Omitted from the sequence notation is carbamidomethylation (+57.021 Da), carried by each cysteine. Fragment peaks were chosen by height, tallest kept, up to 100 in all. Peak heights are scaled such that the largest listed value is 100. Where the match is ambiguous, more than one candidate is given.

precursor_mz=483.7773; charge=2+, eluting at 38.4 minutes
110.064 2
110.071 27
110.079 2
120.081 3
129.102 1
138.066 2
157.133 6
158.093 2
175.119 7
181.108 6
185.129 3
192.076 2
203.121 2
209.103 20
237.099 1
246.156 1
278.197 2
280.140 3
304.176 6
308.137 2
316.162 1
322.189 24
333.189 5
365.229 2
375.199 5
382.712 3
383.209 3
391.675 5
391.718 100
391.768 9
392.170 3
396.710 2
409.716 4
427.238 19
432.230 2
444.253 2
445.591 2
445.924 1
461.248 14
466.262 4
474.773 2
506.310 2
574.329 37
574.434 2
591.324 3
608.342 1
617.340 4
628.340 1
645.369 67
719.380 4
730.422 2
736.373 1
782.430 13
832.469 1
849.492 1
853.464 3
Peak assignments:
| m/z | ion |
|---|---|
| 175.119 | y1 +R |
| 246.156 | y2 +A |
| 333.189 | y3 +S |
| 461.248 | y4 +Q |
| 574.329 | y5 +L |
| 645.369 | y6 +A |
| 782.430 | y7 +H |
| 391.718 | y7++ |
| 853.464 | y8 +A |
| 427.238 | y8++ |
| 185.129 | b2 +LA |
| 322.189 | b3 +H |
| 506.310 | b5 +AL |
| 158.093 | y1-NH3 |
| 316.162 | y3-NH3 |
| 628.340 | y6-NH3 |
| 382.712 | y7-H2O++ |
| 383.209 | y7-NH3++ |
| 304.176 | b3-H2O |
| 617.340 | b6-NH3 |
| 157.133 | a2 |
| 474.773 | prec-H2O++ |
| 181.108 | internal-AH-CO |
| 209.103 | internal-AH |
| 280.140 | internal-AHA |
| 110.071 | imm H |
Proposed sequence: LAHALQSAR (confidence 99%)
Modifications: none; Molecular formula: C41H71N15O12; Precursor error: -0.6 ppm; Share of listed intensity explained: 83%; Bond coverage: 8 of 8; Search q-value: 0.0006; Measured neutral mass: 965.540 Da; Termini: one end was not made by the enzyme; Order not fixed by the main ion series: none

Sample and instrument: Sampled organism(s): Mus musculus. Conditions of this sample: material: tibialis anterior muscle (pooled); extract: diGly (K-ε-GG) ubiquitin remnant peptide enrichment. The proteins had been digested by trypsin. Peptides were fragmented with HCD and the spectra were recorded on Orbitrap Fusion Lumos.